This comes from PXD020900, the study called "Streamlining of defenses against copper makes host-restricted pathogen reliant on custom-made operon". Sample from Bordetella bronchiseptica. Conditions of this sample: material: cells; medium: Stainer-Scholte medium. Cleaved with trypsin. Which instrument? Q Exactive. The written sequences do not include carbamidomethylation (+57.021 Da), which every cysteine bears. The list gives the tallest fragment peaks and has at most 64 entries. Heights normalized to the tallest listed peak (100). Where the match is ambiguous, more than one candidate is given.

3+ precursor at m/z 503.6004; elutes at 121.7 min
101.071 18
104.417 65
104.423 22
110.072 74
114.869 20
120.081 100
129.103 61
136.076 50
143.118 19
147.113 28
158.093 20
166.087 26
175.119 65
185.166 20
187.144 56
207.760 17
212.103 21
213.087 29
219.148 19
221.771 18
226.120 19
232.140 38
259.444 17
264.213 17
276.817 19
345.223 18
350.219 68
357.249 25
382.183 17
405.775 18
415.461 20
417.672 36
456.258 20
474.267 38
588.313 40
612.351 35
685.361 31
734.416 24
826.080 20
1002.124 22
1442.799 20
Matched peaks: imm. H at 110.07; imm. Y at 136.08; y1-NH3 at 158.09; y1 at 175.12; a2 at 185.17; y2 at 232.14; y3 at 345.22; b3 at 350.22; y4-H2O at 456.26; y4 at 474.27; y5 at 588.31; b5 at 612.35; y6 at 685.36
Ranked matches:
- LVHVYPDPNELGR: secure
Modified residues: none | Formula: C68H105N19O20 | Theoretical neutral mass: 1507.7783 Da | Mass error: +0.7 ppm | Bond coverage: 8 of 12 | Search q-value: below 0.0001 | Protein: Thiamine pyrophosphate enzyme, N-terminal TPP binding domain protein (L490_2452, A0ABR4RIT9) | Order not shown by the fragments: L1-H3, V4-Y5, P6-D7